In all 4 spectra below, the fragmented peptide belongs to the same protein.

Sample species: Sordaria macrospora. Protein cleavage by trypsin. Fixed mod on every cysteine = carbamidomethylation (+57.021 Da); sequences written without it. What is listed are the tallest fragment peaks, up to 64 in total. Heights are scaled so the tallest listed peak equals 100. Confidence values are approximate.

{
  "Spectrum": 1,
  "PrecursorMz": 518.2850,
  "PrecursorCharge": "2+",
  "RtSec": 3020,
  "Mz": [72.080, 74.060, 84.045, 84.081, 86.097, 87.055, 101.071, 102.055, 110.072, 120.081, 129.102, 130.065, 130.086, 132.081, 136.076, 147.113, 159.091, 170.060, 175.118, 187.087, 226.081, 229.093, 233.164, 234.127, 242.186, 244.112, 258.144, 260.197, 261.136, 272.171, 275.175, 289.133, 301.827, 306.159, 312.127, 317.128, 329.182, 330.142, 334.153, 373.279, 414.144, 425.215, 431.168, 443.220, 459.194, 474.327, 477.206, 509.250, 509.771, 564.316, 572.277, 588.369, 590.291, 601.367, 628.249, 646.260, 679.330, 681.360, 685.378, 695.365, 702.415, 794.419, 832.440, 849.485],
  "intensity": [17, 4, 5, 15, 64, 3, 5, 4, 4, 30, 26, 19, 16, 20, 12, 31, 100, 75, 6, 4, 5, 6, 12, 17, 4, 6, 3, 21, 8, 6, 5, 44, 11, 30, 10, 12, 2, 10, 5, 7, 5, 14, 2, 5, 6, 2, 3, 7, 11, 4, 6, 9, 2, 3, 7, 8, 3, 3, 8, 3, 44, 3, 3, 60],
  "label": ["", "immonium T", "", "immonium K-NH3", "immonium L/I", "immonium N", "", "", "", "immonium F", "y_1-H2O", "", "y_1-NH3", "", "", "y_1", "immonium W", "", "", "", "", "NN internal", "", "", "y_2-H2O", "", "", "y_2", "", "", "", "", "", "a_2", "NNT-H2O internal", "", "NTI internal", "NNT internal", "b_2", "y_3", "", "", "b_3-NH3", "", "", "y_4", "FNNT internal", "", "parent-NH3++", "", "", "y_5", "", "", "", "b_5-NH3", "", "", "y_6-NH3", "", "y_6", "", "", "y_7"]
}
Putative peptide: WFNNTILK
Confidence: 99%

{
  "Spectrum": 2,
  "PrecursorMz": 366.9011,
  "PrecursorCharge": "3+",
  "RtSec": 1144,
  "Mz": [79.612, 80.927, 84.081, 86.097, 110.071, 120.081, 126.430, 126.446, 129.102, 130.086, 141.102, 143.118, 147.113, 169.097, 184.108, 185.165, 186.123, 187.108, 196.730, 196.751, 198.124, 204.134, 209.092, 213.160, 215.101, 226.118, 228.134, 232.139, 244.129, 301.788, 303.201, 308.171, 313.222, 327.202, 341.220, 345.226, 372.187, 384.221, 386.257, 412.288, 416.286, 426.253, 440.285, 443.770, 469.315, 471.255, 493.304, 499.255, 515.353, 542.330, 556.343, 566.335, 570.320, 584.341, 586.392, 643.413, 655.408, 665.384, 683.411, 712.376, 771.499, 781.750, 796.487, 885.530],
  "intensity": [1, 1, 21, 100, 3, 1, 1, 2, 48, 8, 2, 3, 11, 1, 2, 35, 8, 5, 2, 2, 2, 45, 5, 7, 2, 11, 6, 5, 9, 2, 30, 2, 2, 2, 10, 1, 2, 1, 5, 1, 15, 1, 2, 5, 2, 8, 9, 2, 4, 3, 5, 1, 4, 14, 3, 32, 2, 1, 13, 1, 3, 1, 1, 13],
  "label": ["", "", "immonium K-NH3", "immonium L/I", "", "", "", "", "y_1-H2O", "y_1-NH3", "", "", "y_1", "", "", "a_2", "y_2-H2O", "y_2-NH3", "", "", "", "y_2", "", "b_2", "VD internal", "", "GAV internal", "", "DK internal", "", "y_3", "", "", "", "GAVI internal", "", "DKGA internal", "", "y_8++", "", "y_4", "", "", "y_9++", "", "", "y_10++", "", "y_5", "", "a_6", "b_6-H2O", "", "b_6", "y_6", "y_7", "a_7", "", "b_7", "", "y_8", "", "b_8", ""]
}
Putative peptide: LVDKGAVIVGK
Confidence: 99%

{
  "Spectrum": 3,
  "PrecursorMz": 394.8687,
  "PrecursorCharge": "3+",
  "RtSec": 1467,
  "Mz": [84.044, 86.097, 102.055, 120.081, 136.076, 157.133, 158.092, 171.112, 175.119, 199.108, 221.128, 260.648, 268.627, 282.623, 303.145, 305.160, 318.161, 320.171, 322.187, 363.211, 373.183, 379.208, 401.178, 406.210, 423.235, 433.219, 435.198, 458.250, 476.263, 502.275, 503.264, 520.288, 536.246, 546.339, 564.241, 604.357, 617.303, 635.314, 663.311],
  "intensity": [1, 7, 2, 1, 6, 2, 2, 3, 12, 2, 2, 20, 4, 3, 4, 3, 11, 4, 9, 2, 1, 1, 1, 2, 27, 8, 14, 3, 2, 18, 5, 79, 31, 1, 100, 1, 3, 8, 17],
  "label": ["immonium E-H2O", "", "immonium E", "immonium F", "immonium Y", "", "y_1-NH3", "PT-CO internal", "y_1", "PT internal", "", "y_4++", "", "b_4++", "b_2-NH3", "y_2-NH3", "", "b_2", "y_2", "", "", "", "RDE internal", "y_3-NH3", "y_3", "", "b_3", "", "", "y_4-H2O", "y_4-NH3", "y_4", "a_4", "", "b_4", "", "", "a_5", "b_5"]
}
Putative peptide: YRDEVPTFR
Confidence: 99%

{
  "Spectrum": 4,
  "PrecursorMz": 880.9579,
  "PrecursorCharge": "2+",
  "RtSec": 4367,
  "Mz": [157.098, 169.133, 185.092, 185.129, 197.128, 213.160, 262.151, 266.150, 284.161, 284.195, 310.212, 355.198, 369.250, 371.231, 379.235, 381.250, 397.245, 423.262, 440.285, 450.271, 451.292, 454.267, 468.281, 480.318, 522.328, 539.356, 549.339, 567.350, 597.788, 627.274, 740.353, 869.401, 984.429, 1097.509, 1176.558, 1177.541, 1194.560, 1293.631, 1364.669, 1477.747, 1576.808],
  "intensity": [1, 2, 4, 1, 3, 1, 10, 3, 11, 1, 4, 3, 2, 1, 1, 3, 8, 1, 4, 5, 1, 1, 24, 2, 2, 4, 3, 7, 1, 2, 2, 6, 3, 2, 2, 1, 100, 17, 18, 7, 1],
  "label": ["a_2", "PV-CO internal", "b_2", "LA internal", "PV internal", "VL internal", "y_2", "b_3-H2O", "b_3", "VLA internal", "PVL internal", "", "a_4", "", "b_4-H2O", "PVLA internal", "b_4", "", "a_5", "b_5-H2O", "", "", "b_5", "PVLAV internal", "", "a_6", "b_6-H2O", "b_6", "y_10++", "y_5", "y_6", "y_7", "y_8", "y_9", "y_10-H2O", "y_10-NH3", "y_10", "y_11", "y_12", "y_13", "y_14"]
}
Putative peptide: SPVLAVPIDEISYDSR
Confidence: 99%

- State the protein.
  Amidase domain-containing protein (SMACR_08859, A0A8S8ZGT9).

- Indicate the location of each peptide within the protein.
  LVDKGAVIVGK (269-279), WFNNTILK (530-537), YRDEVPTFR (556-564), SPVLAVPIDEISYDSR (582-597).

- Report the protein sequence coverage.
  7% (44 of 646 residues).